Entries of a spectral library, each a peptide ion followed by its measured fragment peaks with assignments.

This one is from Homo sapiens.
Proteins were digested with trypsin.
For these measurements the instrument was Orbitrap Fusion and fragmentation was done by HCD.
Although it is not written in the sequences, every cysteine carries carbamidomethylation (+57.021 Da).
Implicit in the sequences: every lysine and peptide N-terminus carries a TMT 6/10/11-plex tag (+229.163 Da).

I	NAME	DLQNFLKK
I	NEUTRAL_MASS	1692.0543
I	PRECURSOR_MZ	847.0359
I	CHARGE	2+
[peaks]
110.071(5.5)
120.080(2.8) "immonium F"
136.076(2.8)
156.123(4.2)
158.136(6.8)
170.659(3.7)
173.149(3.1)
173.460(19.4)
175.119(2.9)
176.160(5.2)
230.170(51.6) "whole tag"
248.181(13.9)
272.171(14.3)
273.212(2.5)
345.197(26.0) "b1"
376.275(22.8) "y1"
423.812(2.6)
430.285(6.4) "a2"
458.281(12.5) "b2"
473.329(4.8)
490.320(2.6)
554.371(3.5) "y5(2+)"
558.346(4.5) "a3"
586.340(14.4) "b3"
618.398(4.8) "y6(2+)"
630.369(5.1)
659.401(7.2) "b7(2+)"
668.407(3.8)
674.939(40.1) "y7(2+)"
700.384(12.7) "b4"
732.457(3.0) "int(NFLK)"
733.534(18.6) "y2"
760.463(2.6)
767.970(3.2)
768.470(13.3)
813.468(12.8)
813.799(15.1)
814.131(5.6)
819.465(6.1)
838.031(12.4) "precursor-H2O(2+)"
838.523(31.0) "precursor-NH3(2+)"
943.499(4.6)
960.531(10.3) "b6"
993.686(12.2) "y4"
1028.586(4.5)
1056.566(2.9)
1107.727(16.8) "y5"
1141.133(3.8)
1142.636(6.9)
1160.659(4.0)
1191.744(3.3)
1193.752(3.3)
1194.760(3.4)
1235.785(10.7) "y6"
1317.794(10.2) "b7"
1335.802(7.5)
1348.874(10.9) "y7"
1378.806(3.7)
1446.872(2.7)
1463.899(15.5)
1517.920(6.9)
1518.908(12.4)
1534.934(21.8)
1535.934(100.0)
Chance of being right: 0.99

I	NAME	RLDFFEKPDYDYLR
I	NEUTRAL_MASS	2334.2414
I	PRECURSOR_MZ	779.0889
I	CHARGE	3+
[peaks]
110.071(24.2)
120.080(10.0) "immonium F"
136.076(24.0) "immonium Y"
149.529(13.4)
149.535(18.4)
149.541(16.1)
149.548(58.9)
149.555(19.3)
149.562(20.4)
149.568(13.1)
173.455(25.0)
173.464(9.7)
175.119(65.6) "y1"
230.170(64.5) "whole tag"
248.181(31.8)
307.694(10.1) "b3(2+)"
376.275(40.8)
386.270(14.2) "b1"
451.266(81.1) "y3"
454.792(34.9)
473.328(39.9)
489.359(9.5)
539.339(10.2)
592.329(15.6)
614.382(48.9) "b3"
629.002(20.1)
649.850(19.4) "y8(2+)"
697.915(21.3) "b7(2+)"
727.381(9.8)
729.357(64.9) "y5"
759.410(15.9)
765.084(22.2)
768.077(11.6)
773.085(15.1) "precursor-H2O(3+)"
773.413(100.0) "precursor-NH3(3+)"
795.442(9.5) "b9-NH3(2+)"
803.955(73.4) "b9(2+)"
804.455(80.2) "b9(2+) iso1"
811.524(9.9)
813.966(17.2)
817.444(37.5)
845.434(12.2)
861.439(28.9) "y11(2+)"
898.132(9.4)
908.579(39.9)
930.526(25.0)
934.488(19.9) "b11-NH3(2+)"
941.436(27.8) "y7"
942.999(87.8) "b11(2+)"
975.495(12.4) "y13(2+)"
995.615(17.0)
1024.533(11.4) "b12(2+)"
1025.034(21.8) "b12(2+) iso1"
1037.565(23.3) "b6"
1054.559(12.2)
1058.574(10.7)
1059.556(9.2)
1080.550(14.7)
1081.062(38.5) "b13(2+)"
1089.057(19.2)
1089.569(51.0)
1090.067(75.6)
1212.652(9.5)
1230.663(10.8)
Chance of being right: 0.99